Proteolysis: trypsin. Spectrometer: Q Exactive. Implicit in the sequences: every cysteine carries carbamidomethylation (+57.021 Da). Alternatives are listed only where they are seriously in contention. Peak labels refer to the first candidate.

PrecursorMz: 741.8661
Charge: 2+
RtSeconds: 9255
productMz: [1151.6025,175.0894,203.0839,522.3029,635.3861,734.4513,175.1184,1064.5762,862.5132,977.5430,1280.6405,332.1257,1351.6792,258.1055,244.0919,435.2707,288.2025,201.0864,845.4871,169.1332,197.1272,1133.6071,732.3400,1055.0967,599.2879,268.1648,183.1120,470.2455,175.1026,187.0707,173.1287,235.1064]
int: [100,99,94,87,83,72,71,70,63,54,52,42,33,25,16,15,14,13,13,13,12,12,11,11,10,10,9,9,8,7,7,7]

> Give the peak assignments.
175.1184: y1 +R; 288.2025: y2 +L; 435.2707: y3 +F; 522.3029: y4 +S; 635.3861: y5 +L; 734.4513: y6 +V; 862.5132: y7 +Q; 977.5430: y8 +D; 1064.5762: y9 +S; 1151.6025: y10 +S; 1280.6405: y11 +E; 1351.6792: y12 +A; 203.0839: b2 +MA; 332.1257: b3 +E; 845.4871: y7-NH3; 175.0894: a2; 201.0864: internal-AE; 235.1064: internal-SF; 244.0919: internal-DQ

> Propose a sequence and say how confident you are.
MAESSDQVLSFLR
Conf.: 0.99
Other possibilities: none

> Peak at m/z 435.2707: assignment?
m/z 435.2707 is labelled y3, which refers to the last 3 residues (FLR), charge 1+.

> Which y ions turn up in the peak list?
y1, y2, y3, y4, y5, y6, y7, y8, y9, y10, y11 and y12.